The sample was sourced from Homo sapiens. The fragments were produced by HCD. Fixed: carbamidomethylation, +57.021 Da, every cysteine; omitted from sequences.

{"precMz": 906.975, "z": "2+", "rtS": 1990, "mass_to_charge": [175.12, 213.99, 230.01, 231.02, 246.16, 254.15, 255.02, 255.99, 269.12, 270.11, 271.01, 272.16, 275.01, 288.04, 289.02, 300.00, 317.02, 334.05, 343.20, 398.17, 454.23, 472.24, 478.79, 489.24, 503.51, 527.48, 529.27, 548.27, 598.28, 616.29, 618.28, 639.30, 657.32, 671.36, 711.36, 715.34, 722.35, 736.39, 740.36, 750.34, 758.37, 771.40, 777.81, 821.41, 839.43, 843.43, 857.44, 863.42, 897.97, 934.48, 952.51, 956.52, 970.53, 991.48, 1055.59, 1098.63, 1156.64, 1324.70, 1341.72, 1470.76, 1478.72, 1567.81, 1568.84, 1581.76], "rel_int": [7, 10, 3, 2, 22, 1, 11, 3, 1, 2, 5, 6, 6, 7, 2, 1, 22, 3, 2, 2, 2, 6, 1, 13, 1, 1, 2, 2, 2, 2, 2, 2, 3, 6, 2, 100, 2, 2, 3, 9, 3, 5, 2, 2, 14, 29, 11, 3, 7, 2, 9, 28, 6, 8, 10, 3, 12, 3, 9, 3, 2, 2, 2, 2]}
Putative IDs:
* SALAEGQTVLKPEGGEAR (confident)
Molecular formula: C76H129N23O28; Calculated monoisotopic mass: 1811.9377 Da; Share of listed intensity explained: 72%; Protein: E3 ubiquitin-protein ligase RNF19B (RNF19B, Q6ZMZ0); Position in protein: 714-731; Taxon: Homo sapiens; Measured neutral mass: 1811.935 Da; Order not shown by the fragments: S1-L3, G14-E16
Annotated peaks:
175.12 y(1)
246.16 y(2)
489.24 y(5)
618.28 y(6)
715.34 y(7)
843.43 y(8)
956.52 y(9)
1055.59 y(10)
1156.64 y(11)
1341.72 y(13)
671.36 y(13)(2+)
1470.76 y(14)
771.40 y(15)(2+)
272.16 b(3)
343.20 b(4)
472.24 b(5)
529.27 b(6)
657.32 b(7)
758.37 b(8)
857.44 b(9)
970.53 b(10)
1098.63 b(11)
1324.70 b(13)
1567.81 b(16)
254.15 b(3)-H2O
454.23 b(5)-H2O
639.30 b(7)-H2O
740.36 b(8)-H2O
839.43 b(9)-H2O
952.51 b(10)-H2O
711.36 b(15)-NH3(2+)
897.97 parent-H2O(2+)